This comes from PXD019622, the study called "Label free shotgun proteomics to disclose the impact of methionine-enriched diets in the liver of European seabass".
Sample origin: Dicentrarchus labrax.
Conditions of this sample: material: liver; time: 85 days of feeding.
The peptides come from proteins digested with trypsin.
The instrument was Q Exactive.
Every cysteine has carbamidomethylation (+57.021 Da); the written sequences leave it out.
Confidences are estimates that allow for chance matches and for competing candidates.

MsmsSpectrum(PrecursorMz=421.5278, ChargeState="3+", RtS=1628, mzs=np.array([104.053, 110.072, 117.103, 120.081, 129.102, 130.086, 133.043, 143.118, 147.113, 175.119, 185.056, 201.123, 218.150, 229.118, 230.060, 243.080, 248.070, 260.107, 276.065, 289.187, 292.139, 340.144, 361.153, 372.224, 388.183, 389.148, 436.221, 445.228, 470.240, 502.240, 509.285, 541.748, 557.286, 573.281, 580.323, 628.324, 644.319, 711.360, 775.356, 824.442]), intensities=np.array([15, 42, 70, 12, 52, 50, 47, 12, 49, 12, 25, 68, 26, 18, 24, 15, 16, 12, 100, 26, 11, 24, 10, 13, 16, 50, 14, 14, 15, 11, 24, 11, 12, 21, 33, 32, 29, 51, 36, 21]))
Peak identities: 147.113 (y1), 218.150 (y2), 289.187 (y3), 436.221 (y4), 573.281 (y5), 644.319 (y6), 775.356 (y7), 388.183 (y7++), 502.240 (y9++), 260.107 (b2), 129.102 (y1-H2O), 130.086 (y1-NH3), 201.123 (y2-NH3), 372.224 (y4-CH4SO), 509.285 (y5-CH4SO), 580.323 (y6-CH4SO), 711.360 (y7-CH4SO), 824.442 (y8-CH4SO), 470.240 (y9-CH4SO++), 340.144 (MAH internal), 389.148 (CDL internal), 104.053 (immonium M), 110.072 (immonium H), 133.043 (immonium C(cam))
Suggested sequence: VCDLMAHM(+15.99)AAK, 95%
Modifications: oxidation on M8 | Chemical formula: C51H87N15O16S3 | Precursor mass error: -0.1 ppm | Intensity explained: 65%